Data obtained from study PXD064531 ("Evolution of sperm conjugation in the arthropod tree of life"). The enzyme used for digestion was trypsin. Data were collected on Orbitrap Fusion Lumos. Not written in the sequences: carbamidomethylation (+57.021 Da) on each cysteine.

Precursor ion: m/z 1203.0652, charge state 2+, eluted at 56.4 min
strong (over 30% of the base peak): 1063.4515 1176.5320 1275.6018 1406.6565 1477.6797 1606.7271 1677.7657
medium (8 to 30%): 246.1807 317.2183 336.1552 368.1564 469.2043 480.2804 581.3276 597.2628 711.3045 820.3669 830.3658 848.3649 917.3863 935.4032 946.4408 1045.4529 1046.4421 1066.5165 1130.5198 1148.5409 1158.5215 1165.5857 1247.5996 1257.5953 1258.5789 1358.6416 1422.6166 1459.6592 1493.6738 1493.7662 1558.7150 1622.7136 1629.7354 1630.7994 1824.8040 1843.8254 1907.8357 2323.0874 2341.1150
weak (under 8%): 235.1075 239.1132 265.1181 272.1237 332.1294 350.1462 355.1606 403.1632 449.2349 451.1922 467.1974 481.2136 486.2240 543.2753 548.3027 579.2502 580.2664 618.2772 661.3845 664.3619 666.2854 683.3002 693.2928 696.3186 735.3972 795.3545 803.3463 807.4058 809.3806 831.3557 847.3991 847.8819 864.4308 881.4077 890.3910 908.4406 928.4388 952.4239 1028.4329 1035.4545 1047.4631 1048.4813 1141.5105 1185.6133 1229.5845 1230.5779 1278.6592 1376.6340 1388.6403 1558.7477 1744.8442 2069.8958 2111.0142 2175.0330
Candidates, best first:
#1 TEHTQNHSQIVMAEAM(ox)TYAVK (99%)
Chemical formula: C101H161N29O35S2
Calculated mass: 2404.1151 Da
Error: +0.3 ppm
Bonds covered: 18 of 20
Protein match: Cytosol aminopeptidase (g.23098, A0A1B6G7K8)
Residues the ladder does not order: T1-E2, V20-K21
Explained peaks:
y_2	246.1807
y_3	317.2183
y_4	480.2804
y_5	581.3276
y_8	928.4388
y_10	1130.5198
y_11	1229.5845
y_19	2175.0330
b_3	368.1564
b_4	469.2043
b_5	597.2628
b_6	711.3045
b_7	848.3649
b_8	935.4032
b_9	1063.4515
b_10	1176.5320
b_11	1275.6018
b_12	1406.6565
b_13	1477.6797
b_14	1606.7271
b_15	1677.7657
b_16	1824.8040
y_6-64	664.3619
y_10-64	1066.5165
y_11-64	1165.5857
y_14-64	1493.7662
b_3-18	350.1462
b_4-18	451.1922
b_5-18	579.2502
b_6-18	693.2928
b_8-18	917.3863
b_9-18	1045.4529
b_10-18	1158.5215
b_11-18	1257.5953
b_11-17	1258.5789
b_12-18	1388.6403
b_13-18	1459.6592
b_14-17^2	795.3545
b_17-18	1907.8357
a_7	820.3669
a_9	1035.4545
a_10	1148.5409
int(YA)	235.1075
int(HT)	239.1132
int(TY)	265.1181
int(AEA)	272.1237
int(MAE)	332.1294
int(TYA)	336.1552
int(MAEA)	403.1632
int(QNHS)	467.1974
int(HTQN)	481.2136
y_11 isotope	1230.5779